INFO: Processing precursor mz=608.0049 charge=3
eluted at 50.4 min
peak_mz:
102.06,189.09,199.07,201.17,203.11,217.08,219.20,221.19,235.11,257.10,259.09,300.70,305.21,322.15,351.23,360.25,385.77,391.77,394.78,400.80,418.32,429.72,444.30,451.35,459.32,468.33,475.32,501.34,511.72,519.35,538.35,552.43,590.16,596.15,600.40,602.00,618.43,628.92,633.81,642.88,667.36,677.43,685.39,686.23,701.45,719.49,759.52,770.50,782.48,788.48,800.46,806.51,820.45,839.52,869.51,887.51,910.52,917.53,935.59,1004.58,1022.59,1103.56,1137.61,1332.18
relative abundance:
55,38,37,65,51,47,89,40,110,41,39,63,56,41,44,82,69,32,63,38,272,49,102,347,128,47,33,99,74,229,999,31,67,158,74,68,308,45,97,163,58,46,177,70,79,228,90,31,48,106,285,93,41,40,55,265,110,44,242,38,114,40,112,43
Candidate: (+304.21)-ITVTSESN(+0.98)FSK(+304.21) (confidence 99%)
Formula: C66[13C]14H132N18[15N]2O27; Monoisotopic mass: 1820.9981 Da; Error: -2.9 ppm
Peak annotations: y1 at 451.35, y2 at 538.35, y3 at 685.39, y4 at 800.46, y4++ at 400.80, y5 at 887.51, y5++ at 444.30, y7 at 1103.56, y7++ at 552.43, b1 at 418.32, b2 at 519.35, b3 at 618.43, b4 at 719.49, b4++ at 360.25, b5 at 806.51, b6 at 935.59, b6++ at 468.33, b7 at 1022.59, b7++ at 511.72, b8 at 1137.61, b9++ at 642.88, y3-H2O at 667.36, y4-H2O at 782.48, y5-H2O at 869.51, b2-H2O at 501.34, b3-H2O at 600.40, b4-H2O at 701.45, b5-H2O at 788.48, b5-H2O++ at 394.78, b6-H2O at 917.53, b6-H2O++ at 459.32, b7-H2O at 1004.58, b9-H2O++ at 633.81, b10-H2O++ at 677.43, y3 M+1 at 686.23

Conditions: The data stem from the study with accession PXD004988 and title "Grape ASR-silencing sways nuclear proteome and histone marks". The sample was taken from Vitis vinifera. Nuclei isolated; sequential NaCl, H2SO4 and SDS nuclear protein extraction; trypsin digestion; iTRAQ 8-plex labelling; SCX fractionation into 8 master fractions; nano-LC C18 on LTQ-Orbitrap Velos with CID and HCD data-dependent acquisition. Sample conditions: strain: 41B embryogenic cell line; material: nuclei of embryogenic suspension cells; medium: half-strength MS medium with glycerol, maltose and naphthoxyacetic acid; extract: NaCl fraction (nucleosolic proteins); itraq mix: wild type (4 channels) and VvMSA-RNAi (4 channels). Proteins were digested with trypsin. Spectra from LTQ Orbitrap Velos. Fragment tolerance: 0.5 m/z.